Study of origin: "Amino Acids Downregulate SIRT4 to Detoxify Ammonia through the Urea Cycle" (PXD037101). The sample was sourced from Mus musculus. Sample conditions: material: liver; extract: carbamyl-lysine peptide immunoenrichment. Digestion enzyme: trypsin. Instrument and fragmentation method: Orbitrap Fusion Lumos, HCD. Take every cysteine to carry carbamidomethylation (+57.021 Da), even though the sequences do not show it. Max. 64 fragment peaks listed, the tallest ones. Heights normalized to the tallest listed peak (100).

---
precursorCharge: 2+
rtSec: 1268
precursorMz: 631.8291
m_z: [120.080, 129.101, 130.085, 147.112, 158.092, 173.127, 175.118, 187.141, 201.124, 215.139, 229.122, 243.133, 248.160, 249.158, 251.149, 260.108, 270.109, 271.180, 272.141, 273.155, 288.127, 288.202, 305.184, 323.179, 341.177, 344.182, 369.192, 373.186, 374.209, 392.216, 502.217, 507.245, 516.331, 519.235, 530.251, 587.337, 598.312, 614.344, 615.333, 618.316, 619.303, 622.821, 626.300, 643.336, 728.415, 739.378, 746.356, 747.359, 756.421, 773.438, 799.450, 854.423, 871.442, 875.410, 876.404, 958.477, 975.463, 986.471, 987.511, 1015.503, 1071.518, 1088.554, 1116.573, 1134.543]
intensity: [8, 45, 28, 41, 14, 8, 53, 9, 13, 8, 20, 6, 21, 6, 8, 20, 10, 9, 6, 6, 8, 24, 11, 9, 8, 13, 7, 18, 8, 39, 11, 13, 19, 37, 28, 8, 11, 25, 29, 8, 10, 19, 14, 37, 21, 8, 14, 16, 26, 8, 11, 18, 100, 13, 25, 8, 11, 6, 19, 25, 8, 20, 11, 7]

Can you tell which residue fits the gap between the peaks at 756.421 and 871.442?
With a residue mass of 115.027, aspartate (D) matches the gap of 115.021.

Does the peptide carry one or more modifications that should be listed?
No.

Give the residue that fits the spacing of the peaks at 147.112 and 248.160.
Observed difference: 101.048. Matching residue: threonine (T). Residue mass: 101.048.

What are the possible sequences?
1. RVCNLIDSGTK: 0.99

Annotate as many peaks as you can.
y1 = 147.112, y2 = 248.160, y3 = 305.184, y4 = 392.216, y5 = 507.245, b4 = 530.251, b5 = 643.336, b6 = 756.421, b7 = 871.442, b8 = 958.477, b9 = 1015.503, y1-H2O = 129.101, y1-NH3 = 130.085, y4-H2O = 374.209, y10-H2O = 1088.554, b5-NH3 = 626.300, b7-NH3 = 854.423, a9 = 987.511, p-H2O++ = 622.821, int VC = 260.108

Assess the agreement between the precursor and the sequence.
Calc. m/z 631.8297, error -1.0 ppm.

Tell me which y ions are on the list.
y1, y2, y3, y4 and y5.

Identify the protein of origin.
Methylmalonate-semialdehyde/malonate-semialdehyde dehydrogenase [acylating], mitochondrial (Aldh6a1, Q9EQ20), residues 366 to 376.